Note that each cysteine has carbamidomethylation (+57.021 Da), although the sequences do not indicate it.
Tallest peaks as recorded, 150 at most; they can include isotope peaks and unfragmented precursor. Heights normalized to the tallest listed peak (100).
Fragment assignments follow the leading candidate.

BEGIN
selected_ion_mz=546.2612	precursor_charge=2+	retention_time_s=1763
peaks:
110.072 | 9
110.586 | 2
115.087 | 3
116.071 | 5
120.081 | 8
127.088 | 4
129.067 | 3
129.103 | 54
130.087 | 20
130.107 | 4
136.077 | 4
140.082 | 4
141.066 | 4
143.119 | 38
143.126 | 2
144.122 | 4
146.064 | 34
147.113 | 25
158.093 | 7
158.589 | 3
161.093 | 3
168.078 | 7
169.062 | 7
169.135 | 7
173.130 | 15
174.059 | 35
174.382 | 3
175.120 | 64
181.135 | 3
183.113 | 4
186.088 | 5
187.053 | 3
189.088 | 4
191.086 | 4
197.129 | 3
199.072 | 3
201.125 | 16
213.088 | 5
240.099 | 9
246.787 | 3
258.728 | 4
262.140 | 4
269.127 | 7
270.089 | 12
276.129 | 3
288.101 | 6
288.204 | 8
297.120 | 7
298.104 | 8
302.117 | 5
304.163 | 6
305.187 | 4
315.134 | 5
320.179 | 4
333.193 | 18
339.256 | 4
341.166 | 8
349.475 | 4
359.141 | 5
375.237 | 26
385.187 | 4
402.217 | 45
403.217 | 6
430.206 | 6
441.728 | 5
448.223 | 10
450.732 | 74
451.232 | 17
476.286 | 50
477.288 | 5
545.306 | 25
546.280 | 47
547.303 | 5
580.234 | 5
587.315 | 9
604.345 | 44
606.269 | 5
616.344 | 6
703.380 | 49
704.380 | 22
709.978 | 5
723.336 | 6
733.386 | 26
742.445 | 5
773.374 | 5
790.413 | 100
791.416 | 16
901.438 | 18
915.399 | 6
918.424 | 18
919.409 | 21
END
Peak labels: y1 +R = 175.120 | y2 +I = 288.204 | y3 +S = 375.237 | y4 +T = 476.286 | y5 +Q = 604.345 | y6 +E = 733.386 | y7 +G = 790.413 | b1 +(ac)-M = 174.059 | b2 +Q = 302.117 | b3 +G = 359.141 | y1-NH3 = 158.093 | y5-NH3 = 587.315 | y8-NH3 = 901.438 | y8-H2O^2+ = 450.732 | a1 = 146.064 | int. TS-CO = 161.093 | int. SI-CO = 173.130 | int. SI-H2O = 183.113 | int. QG = 186.088 | int. TS = 189.088 | int. SI = 201.125 | int. QGE-H2O = 297.120 | int. QGE = 315.134 | y8-H2O^2+ M+1 = 451.232 | y4 M+1 = 477.288 | y7 M+1 = 791.416
ID: (ac)-MQGEQTSIR
Certainty: near certain
Precursor error: +0.1 ppm; Bond coverage: 8 of 8; Protein match: Kelch-like protein 34 (KLHL34, Q8N239); Residues: 268-276; Species: Homo sapiens; Precursor neutral mass: 1090.508 Da

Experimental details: The material is from Homo sapiens. Fragmentation mode: HCD.